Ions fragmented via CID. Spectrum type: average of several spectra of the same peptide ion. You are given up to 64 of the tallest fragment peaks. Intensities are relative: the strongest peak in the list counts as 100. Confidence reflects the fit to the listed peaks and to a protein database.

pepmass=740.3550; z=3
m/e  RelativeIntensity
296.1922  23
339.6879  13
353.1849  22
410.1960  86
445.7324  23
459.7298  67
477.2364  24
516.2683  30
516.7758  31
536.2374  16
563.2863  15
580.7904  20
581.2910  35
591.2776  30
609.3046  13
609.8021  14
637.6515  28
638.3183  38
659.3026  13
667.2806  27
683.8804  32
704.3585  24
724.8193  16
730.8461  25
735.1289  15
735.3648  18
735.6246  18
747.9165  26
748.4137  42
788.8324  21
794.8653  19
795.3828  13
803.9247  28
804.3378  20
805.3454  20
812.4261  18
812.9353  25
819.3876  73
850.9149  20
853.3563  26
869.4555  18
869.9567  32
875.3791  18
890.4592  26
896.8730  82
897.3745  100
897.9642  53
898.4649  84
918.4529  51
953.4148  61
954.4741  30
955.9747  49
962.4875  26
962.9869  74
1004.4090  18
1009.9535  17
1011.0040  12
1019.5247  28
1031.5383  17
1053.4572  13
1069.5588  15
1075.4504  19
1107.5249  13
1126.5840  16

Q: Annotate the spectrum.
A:
mz,ion
296.1922,b3-H2O
536.2374,y4
667.2806,y5
788.8324,y13 2+
804.3378,y6
805.3454,y6 13C
853.3563,y14 2+
875.3791,y7
896.8730,y15 2+
897.3745,y15 2+ 13C
953.4148,y16 2+
1004.4090,y8
1009.9535,y17 2+
1075.4504,y9

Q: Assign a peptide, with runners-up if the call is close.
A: LSLLSEEMQLAEAHMETMR (99%)

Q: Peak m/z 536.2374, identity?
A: The signal at m/z 536.2374 is annotated y4: the last 4 residues (ETMR), charge 1+.

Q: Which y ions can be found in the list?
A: y4, y5, y6, y7, y8, y9, y13, y14, y15, y16 and y17.